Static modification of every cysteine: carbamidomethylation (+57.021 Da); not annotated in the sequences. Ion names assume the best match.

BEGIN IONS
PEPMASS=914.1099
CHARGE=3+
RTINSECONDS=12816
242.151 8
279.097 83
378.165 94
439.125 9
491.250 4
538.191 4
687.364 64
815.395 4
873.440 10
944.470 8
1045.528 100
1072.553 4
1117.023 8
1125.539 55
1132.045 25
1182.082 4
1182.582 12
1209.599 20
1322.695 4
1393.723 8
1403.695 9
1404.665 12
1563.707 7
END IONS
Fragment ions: y6 = 687.364; y7 = 873.440; y8 = 944.470; y9 = 1072.553; y10 = 1209.599; y11 = 1322.695; y12 = 1393.723; y18^2 = 1045.528; y19^2 = 1125.539; y20^2 = 1182.082; b2 = 279.097; b3 = 378.165; b4 = 491.250; y19-NH3^2 = 1117.023
Interpretation: YDVICPLDNAWALHQAWPNSELK
Estimated probability: 99%
Modified residues: only the fixed ones; Calculated mass: 2739.3115 Da; Error: -1.3 ppm; Explained intensity: 84%; Bond coverage: 11 of 22; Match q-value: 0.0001; Species: Pseudomonas putida; Order taken from the database: Y1-D2, P6-W11, P18-K23

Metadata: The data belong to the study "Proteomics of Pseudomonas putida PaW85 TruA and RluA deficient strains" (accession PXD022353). The specimen is from Pseudomonas putida KT2440. Sample details: strain: PaW85 (KT2440 isogenic); material: whole cells; genotype: truA deletion; medium: M9 glucose + casamino acids; time: mid-log phase. Proteins were digested with trypsin. The spectra were recorded on LTQ Orbitrap XL.